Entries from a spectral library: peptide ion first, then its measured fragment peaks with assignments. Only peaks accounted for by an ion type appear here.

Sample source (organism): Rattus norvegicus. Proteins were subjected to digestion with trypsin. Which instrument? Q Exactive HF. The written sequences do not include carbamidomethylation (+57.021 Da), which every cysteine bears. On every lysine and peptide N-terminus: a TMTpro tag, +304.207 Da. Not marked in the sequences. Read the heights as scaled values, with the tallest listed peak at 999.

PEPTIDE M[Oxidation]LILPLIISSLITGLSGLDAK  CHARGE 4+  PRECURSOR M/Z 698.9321
143.118 56 internal GL-CO
159.076 33 internal TG
171.113 29 internal GL
183.149 109 internal LP-CO
199.180 30 internal LI-CO
201.123 36 internal IS
211.144 143 internal LP
227.175 24 internal LI
258.145 34 internal GLS
270.145 56 internal ISS-H2O
272.160 23 internal ITG
286.139 23 internal GLD
288.155 24 internal ISS
305.214 29 cleaved tag
324.228 126 internal ILP
373.171 37 internal SGLD
401.239 27 internal IISS
437.312 50 internal LILP
451.320 396 y1
452.250 120 b1
522.357 365 y2
565.334 264 b2
611.375 22 internal PLIISS
619.373 29 y3-H2O
637.384 531 y3
650.423 171 a3
678.417 544 b3
727.504 101 b4-CH4SO
750.468 77 y4
763.508 23 a4
791.501 999 b4
807.489 206 y5
876.509 27 y6-H2O
888.554 173 b5
894.521 221 y6
973.641 27 a6
1001.638 466 b6
1007.605 31 y7
1064.626 87 y8
1114.722 413 b7
1165.674 109 y9
1227.812 191 b8
1296.828 24 b9-H2O
1314.839 44 b9
1383.860 27 b10-H2O
1496.943 34 b11-H2O
Estimated confidence: very strong

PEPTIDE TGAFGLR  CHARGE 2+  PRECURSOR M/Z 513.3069
112.087 27 imm(R-NH3)
120.081 184 imm(F)
158.092 80 y1-NH3
175.119 274 y1
271.176 33 y2-NH3
288.203 14 y2
305.214 58 cleaved tag
328.198 43 y3-NH3
345.224 20 y3
378.267 13 a1
406.262 26 b1
463.283 56 b2
475.266 36 y4-NH3
492.292 32 y4
506.326 28 a3
534.321 150 b3
620.351 53 y6
653.394 34 a4
681.389 124 b4
738.410 228 b5
1025.605 999 parent
Estimated confidence: very strong

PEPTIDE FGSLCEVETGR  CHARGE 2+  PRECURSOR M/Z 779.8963
112.087 11 imm(R-NH3)
120.081 12 imm(F)
158.092 24 y1-NH3
175.119 50 y1
215.114 10 y2-NH3
232.140 14 y2
305.214 35 cleaved tag
316.161 18 y3-NH3
333.188 81 y3
424.288 24 a1
452.283 48 b1
462.230 15 y4
509.304 14 b2
561.299 66 y5
596.336 34 b3
681.426 10 a4
690.342 16 y6
709.420 48 b4
770.890 21 parent-H2O++
850.371 28 y7
869.451 30 b5
963.456 23 y8
970.498 15 a6
998.493 91 b6
1050.489 21 y9
1097.563 32 b7
1107.510 103 y10
1226.606 34 b8
1558.783 999 parent
Estimated confidence: very strong

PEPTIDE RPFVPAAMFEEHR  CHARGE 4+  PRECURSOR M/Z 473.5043
110.071 226 imm(H)
120.081 725 imm(F)
156.592 26 y2++
158.092 27 y1-NH3
169.097 26 internal PA
175.119 185 y1
240.134 25 internal PAA
249.098 23 internal EH-H2O
267.109 21 internal EH
277.120 25 y4-NH3++
295.151 34 y2-NH3
305.214 58 cleaved tag
312.178 214 y2
423.210 29 y3-H2O
441.220 156 y3
552.251 83 y4-H2O
570.263 313 y4
688.409 37 b3-NH3
700.303 27 y5-NH3
705.436 41 b3
717.331 459 y5
776.509 130 a4
787.479 66 b4-NH3
804.505 240 b4
848.371 90 y6
901.557 111 b5
919.408 32 y7
944.600 279 a6
972.594 695 b6
1015.636 488 a7
1043.631 999 b7
1146.677 117 a8
1174.672 253 b8
1293.750 21 a9
1321.740 26 b9
Estimated confidence: very strong

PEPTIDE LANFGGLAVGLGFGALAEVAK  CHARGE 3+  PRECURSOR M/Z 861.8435
120.081 407 imm(F)
228.134 70 internal GGL
242.150 63 internal GLA
299.170 57 internal GGLA
305.215 179 cleaved tag
418.299 189 b1
451.320 627 y1
489.335 161 b2
522.357 456 y2
603.384 137 b3
621.425 217 y3
750.470 253 y4
807.467 60 b5
821.505 303 y5
864.490 697 b6
934.589 95 y6
949.579 65 a7
977.574 687 b7
1048.611 999 b8
1062.651 64 y8
1147.680 502 b9
1317.787 65 b11
Estimated confidence: very strong